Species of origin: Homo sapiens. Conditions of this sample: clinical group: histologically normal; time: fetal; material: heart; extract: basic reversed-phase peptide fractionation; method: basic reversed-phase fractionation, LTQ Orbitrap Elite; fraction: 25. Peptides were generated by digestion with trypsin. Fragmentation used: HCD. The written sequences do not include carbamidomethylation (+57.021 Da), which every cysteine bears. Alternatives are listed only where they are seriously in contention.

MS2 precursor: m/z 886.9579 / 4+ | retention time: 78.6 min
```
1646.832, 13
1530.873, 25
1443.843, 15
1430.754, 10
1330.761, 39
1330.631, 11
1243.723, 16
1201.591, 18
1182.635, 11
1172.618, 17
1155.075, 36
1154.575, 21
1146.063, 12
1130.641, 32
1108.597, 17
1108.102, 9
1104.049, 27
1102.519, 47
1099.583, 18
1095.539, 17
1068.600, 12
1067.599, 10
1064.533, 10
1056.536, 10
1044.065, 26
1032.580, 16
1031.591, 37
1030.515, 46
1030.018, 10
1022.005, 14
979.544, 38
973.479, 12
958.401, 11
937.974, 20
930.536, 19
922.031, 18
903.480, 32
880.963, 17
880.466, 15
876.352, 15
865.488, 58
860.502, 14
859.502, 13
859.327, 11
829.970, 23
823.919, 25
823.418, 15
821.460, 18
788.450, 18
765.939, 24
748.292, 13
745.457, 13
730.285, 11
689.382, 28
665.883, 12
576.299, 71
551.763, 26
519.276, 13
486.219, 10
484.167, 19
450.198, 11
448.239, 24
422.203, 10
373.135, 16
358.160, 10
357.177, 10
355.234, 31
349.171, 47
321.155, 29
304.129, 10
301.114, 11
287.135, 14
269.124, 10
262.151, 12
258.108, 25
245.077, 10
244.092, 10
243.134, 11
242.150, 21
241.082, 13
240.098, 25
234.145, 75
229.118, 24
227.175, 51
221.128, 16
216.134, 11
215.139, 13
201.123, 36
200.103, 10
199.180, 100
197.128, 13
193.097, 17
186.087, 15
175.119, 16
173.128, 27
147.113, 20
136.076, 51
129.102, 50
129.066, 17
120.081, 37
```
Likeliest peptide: ILQCTKDNEVEQEDLAQSLSLVKDVIGAVDSK
Probability: 99%
Could also be: none
Molecular formula: C150H254N40O56S | Explained intensity: 62% | Bond coverage: 25 of 31 | Taxon: Homo sapiens | Observed mass: 3543.802 Da | Stretches of unproven order: C4-N8, V22-K23
Peak labels:
a2	199.18
y2	234.15
y6	576.30
y17^2	865.49
b2	227.18
y1-H2O	129.10
y3	349.17
b9	1102.52
y13	1330.76
y19^2	979.54
int SL	201.12
y9	903.48
y11	1130.64
b3	355.23
y7	689.38
int SL-CO	173.13
b9^2	551.76
y20^2	1044.07
int EQ	258.11
y15	1530.87
int EQ-H2O	240.10
y15^2	765.94
int EV	229.12
y4	448.24
y16^2	829.97
int LQ	242.15
y1	147.11
y21-NH3^2	1099.58
y18^2	922.03
y16-NH3^2	821.46
y8	788.45
b10	1201.59
int GA	129.07
y22^2	1172.62
y21^2 13C	1108.60
int QED	373.14
y12	1243.72
y14	1443.84
int AQS	287.14
y5	519.28
y13^2	665.88
b8	973.48
y2-H2O	216.13
b11	1330.63
int AQS-H2O	269.12
int AQ	200.10
int EVEQ	486.22
int VEQ	357.18
int ED	245.08
int EVE	358.16
int NE	244.09
y21^2	1108.10